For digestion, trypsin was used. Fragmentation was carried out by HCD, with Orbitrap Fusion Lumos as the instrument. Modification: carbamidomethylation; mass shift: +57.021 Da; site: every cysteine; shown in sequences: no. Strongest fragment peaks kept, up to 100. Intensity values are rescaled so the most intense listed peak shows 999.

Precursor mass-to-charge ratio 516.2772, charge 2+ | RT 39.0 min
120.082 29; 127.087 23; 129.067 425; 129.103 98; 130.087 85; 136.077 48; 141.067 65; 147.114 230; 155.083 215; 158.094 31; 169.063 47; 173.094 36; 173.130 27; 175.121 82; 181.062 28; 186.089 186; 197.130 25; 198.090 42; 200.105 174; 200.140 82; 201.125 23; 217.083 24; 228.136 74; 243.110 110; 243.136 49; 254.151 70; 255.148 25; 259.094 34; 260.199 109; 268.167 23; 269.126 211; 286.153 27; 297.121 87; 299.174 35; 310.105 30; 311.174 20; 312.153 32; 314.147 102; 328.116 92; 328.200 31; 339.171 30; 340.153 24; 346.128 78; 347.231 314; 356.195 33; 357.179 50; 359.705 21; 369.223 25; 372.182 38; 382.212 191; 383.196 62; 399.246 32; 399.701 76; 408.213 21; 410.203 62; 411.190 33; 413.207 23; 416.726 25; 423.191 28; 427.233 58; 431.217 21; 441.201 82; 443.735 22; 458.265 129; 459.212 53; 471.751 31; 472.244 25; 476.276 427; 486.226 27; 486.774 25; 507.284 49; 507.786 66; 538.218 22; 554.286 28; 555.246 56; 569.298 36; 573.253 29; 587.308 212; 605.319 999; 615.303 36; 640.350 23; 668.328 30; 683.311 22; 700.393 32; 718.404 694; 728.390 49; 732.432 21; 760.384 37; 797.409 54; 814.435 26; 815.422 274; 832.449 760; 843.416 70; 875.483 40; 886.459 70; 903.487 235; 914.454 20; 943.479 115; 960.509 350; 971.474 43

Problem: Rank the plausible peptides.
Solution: {"AGANLEESIK": "99%"}

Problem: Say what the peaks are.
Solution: 129.067 -> b_2 | 129.103 -> y_1-H2O | 130.087 -> y_1-NH3 | 147.114 -> y_1 | 158.094 -> AN-CO internal | 173.130 -> SI-CO internal | 186.089 -> AN internal | 200.105 -> b_3 | 200.140 -> NL-CO internal | 201.125 -> SI internal | 217.083 -> ES internal | 228.136 -> NL internal | 243.110 -> GAN internal | 243.136 -> LE internal | 259.094 -> EE internal | 260.199 -> y_2 | 286.153 -> a_4 | 297.121 -> b_4-NH3 | 299.174 -> ANL internal | 314.147 -> b_4 | 328.116 -> EES-H2O internal | 339.171 -> NLE-H2O internal | 346.128 -> EES internal | 347.231 -> y_3 | 356.195 -> GANL internal | 357.179 -> NLE internal | 359.705 -> y_6²⁺ | 372.182 -> LEE internal | 408.213 -> y_7-NH3²⁺ | 410.203 -> b_5-NH3 | 416.726 -> y_7²⁺ | 427.233 -> b_5 | 443.735 -> y_8-NH3²⁺ | 458.265 -> y_4-H2O | 459.212 -> LEES internal | 471.751 -> y_9-H2O²⁺ | 472.244 -> y_9-NH3²⁺ | 476.276 -> y_4 | 486.226 -> NLEE internal | 587.308 -> y_5-H2O | 605.319 -> y_5 | 700.393 -> y_6-H2O | 718.404 -> y_6 | 814.435 -> y_7-H2O | 815.422 -> y_7-NH3 | 832.449 -> y_7 | 886.459 -> y_8-NH3 | 903.487 -> y_8 | 943.479 -> y_9-NH3 | 960.509 -> y_9

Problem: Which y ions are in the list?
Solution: y1, y2, y3, y4, y5, y6, y7, y8 and y9.

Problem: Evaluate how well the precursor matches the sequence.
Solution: m/z calculated: 516.2720. Resulting error: +10.0 ppm.

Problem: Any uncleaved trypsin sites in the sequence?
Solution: None were missed.